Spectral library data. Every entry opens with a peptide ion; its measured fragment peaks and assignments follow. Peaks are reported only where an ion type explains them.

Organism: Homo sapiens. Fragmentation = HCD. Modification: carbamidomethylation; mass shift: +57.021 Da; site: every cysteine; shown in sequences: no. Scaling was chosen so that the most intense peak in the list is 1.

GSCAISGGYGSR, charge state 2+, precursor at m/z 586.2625
(112.087,0.02) <Imm-R-NH3>
(133.043,0.17) <Imm-C(cam)>
(136.076,0.03) <Imm-Y>
(145.061,0.02) <b2>
(158.092,0.02) <y1-NH3>
(175.119,0.06) <y1>
(183.113,0.01) <int IS-H2O>
(201.123,0.03) <int IS>
(204.080,0.05) <int CA-CO>
(232.075,0.09) <int CA>
(245.124,0.01) <y2-NH3>
(287.081,0.17) <b3-H2O>
(302.146,0.03) <y3-NH3>
(305.092,0.11) <b3>
(319.107,0.01) <int SCA>
(319.173,0.03) <y3>
(345.158,0.04) <int CAI>
(348.133,0.03) <a4>
(358.118,0.04) <b4-H2O>
(376.129,0.14) <b4>
(461.220,0.04) <a5>
(471.203,0.02) <b5-H2O>
(482.236,0.02) <y4>
(489.214,0.02) <b5>
(539.257,0.07) <y5>
(596.279,0.28) <y6>
(665.299,0.03) <y7-H2O>
(666.285,0.02) <y7-NH3>
(683.311,1.00) <y7>
(778.387,0.02) <y8-H2O>
(796.395,0.48) <y8>
(867.432,0.31) <y9>
(1027.466,0.04) <y10>
Est. probability: 99%

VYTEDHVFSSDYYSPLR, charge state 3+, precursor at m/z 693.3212
(110.071,0.20) <Imm-H>
(120.081,0.09) <Imm-F>
(136.075,1.00) <Imm-Y>
(175.119,0.25) <y1>
(209.139,0.06) <int HV-CO>
(235.144,0.47) <a2>
(237.135,0.04) <int HV>
(251.103,0.09) <int YS>
(253.092,0.14) <int DH>
(263.139,0.07) <b2>
(352.163,0.07) <int DHV>
(368.229,0.12) <y3-NH3>
(382.135,0.08) <int EDH>
(385.255,0.23) <y3>
(455.262,0.06) <y4-NH3>
(472.286,0.28) <y4>
(483.182,0.23) <int TEDH>
(617.330,0.06) <y5-H2O>
(635.350,0.38) <y5>
(717.314,0.07) <a6>
(727.300,0.06) <b6-H2O>
(745.309,0.12) <b6>
(798.412,0.29) <y6>
(826.368,0.05) <b7-H2O>
(844.375,0.07) <b7>
(908.402,0.04) <y15(2+)>
(908.906,0.06) <y15(2+) isotope>
(913.432,0.08) <y7>
(1000.466,0.11) <y8>
(1087.502,0.28) <y9>
(1234.570,0.58) <y10>
(1333.641,0.18) <y11>
Est. probability: 99%

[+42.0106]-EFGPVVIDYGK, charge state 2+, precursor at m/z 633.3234
(102.055,0.33) <Imm-E>
(120.081,0.54) <Imm-F>
(129.102,0.51) <y1-H2O>
(130.086,0.16) <y1-NH3>
(136.075,0.27) <Imm-Y>
(144.065,0.52) <a1>
(147.112,0.28) <y1>
(186.123,0.09) <y2-H2O>
(204.134,0.45) <y2>
(254.149,0.29) <int GPV>
(291.133,1.00) <a2>
(296.196,0.21) <int PVV>
(301.117,0.23) <b2-H2O>
(319.128,0.15) <b2>
(328.185,0.17) <int VID>
(353.218,0.17) <int GPVV>
(358.139,0.08) <b3-H2O>
(367.196,0.66) <y3>
(376.149,0.06) <b3>
(392.181,0.03) <int IDY>
(409.279,0.06) <int PVVI>
(445.751,0.21) <y8(2+)>
(455.189,0.06) <b4-H2O>
(482.223,0.56) <y4>
(491.250,0.03) <int VIDY>
(524.309,0.14) <int PVVID>
(595.307,0.61) <y5>
(694.374,0.76) <y6>
(793.439,0.22) <y7>
(890.491,0.32) <y8>
(947.518,0.63) <y9>
Est. probability: 99%

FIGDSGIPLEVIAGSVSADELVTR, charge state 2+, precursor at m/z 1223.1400
(175.119,0.04) <y1>
(233.164,0.04) <a2>
(258.146,0.07) <int SGI>
(261.160,0.03) <b2>
(340.187,0.04) <int PLE>
(433.209,0.10) <b4>
(559.249,0.03) <b6-H2O>
(577.258,0.15) <b6>
(617.358,0.08) <y5>
(662.351,0.13) <a7>
(690.342,0.10) <b7>
(890.444,0.09) <y8>
(900.484,0.03) <b9>
(989.515,0.08) <y9>
(1076.540,0.03) <y10>
(1116.572,0.03) <y11-NH3>
(1133.572,0.30) <y11>
(1204.616,0.22) <y12>
(1317.708,0.20) <y13>
(1416.761,0.14) <y14>
(1545.786,0.04) <y15>
(1755.954,1.00) <y17>
Est. probability: 99%

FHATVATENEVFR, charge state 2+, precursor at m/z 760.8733
(102.055,0.02) <Imm-E>
(110.071,0.29) <Imm-H>
(120.080,0.13) <Imm-F>
(175.118,0.18) <y1>
(181.108,0.02) <int HA-CO>
(209.102,0.16) <int HA>
(257.139,0.21) <a2>
(285.133,1.00) <b2>
(310.149,0.02) <int HAT>
(338.155,0.03) <b3-H2O>
(356.171,0.31) <b3>
(421.253,0.05) <y3>
(439.205,0.09) <b4-H2O>
(457.219,0.06) <b4>
(538.274,0.06) <b5-H2O>
(556.283,0.02) <b5>
(664.333,0.07) <y5>
(678.332,0.02) <y12-H2O(2+)>
(678.833,0.05) <y12-NH3(2+)>
(687.342,0.05) <y12(2+)>
(751.869,0.02) <p-H2O(2+)>
(752.361,0.02) <p-NH3(2+)>
(793.378,0.05) <y6>
(894.420,0.13) <y7>
(965.465,0.32) <y8>
(1064.529,0.17) <y9>
(1147.560,0.02) <y10-H2O>
(1165.580,0.35) <y10>
(1218.606,0.08) <y11-H2O>
(1219.592,0.05) <y11-NH3>
(1236.616,0.58) <y11>
Est. probability: 99%

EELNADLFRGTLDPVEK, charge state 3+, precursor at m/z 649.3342
(102.055,0.16) <a1>
(120.081,0.07) <Imm-F>
(129.103,0.21) <y1-H2O>
(130.087,0.08) <y1-NH3>
(147.113,0.22) <y1>
(169.134,0.06) <int PV-CO>
(185.092,0.02) <int DP-CO>
(187.072,0.02) <int AD>
(197.129,0.09) <int PV>
(201.124,0.03) <int DL-CO>
(213.087,0.15) <int DP>
(215.139,0.02) <int TL>
(228.135,0.21) <int LN>
(229.119,0.03) <int DL>
(231.098,0.35) <a2>
(241.082,0.22) <b2-H2O>
(258.145,0.14) <y2-H2O>
(259.093,0.38) <b2>
(276.156,0.29) <y2>
(300.153,0.02) <int ADL>
(326.172,0.14) <int LDP>
(354.166,0.12) <b3-H2O>
(375.225,0.02) <y3>
(441.198,0.02) <int DPVE>
(468.209,0.03) <b4-H2O>
(472.277,1.00) <y4>
(507.784,0.09) <y9(2+)>
(539.246,0.11) <b5-H2O>
(581.318,0.14) <y10(2+)>
(587.302,0.02) <y5>
(637.860,0.35) <y11(2+)>
(695.373,0.29) <y12(2+)>
(700.389,0.03) <y6>
(730.891,0.43) <y13(2+)>
(779.400,0.17) <y14-NH3(2+)>
(779.902,0.19) <y14-NH3(2+) isotope>
(787.913,0.68) <y14(2+)>
(835.944,0.06) <y15-NH3(2+)>
(844.456,0.43) <y15(2+)>
(858.452,0.02) <y8>
Est. probability: 99%